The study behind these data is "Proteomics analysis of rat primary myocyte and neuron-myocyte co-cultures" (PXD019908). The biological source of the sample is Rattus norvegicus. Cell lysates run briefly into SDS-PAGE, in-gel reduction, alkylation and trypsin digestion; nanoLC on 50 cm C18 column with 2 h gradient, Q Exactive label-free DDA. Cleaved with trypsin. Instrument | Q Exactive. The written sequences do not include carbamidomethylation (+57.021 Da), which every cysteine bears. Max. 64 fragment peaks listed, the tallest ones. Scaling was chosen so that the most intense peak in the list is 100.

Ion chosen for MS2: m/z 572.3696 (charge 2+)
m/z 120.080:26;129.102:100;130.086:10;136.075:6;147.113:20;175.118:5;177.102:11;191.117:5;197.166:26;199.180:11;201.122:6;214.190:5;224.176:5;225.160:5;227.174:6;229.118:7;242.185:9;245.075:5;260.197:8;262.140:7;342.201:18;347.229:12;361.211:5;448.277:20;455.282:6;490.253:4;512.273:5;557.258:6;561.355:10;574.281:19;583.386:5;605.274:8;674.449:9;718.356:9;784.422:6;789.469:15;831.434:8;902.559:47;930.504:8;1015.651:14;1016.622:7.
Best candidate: KILDIITSLK - high, 99%
Modified residues: none; Chemical formula: C53H98N12O15; Calculated monoisotopic mass: 1142.7275 Da; Cleavages seen: 9 of 9; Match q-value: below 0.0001; Residues the ladder does not order: none
Fragment ions: 129.10 y1-H2O; 130.09 y1-NH3; 147.11 y1; 214.19 a2; 224.18 b2-H2O; 225.16 b2-NH3; 242.19 b2; 260.20 y2; 342.20 internal ILD; 347.23 y3; 448.28 y4; 561.36 y5; 583.39 b5; 674.45 y6; 789.47 y7; 902.56 y8; 1015.65 y9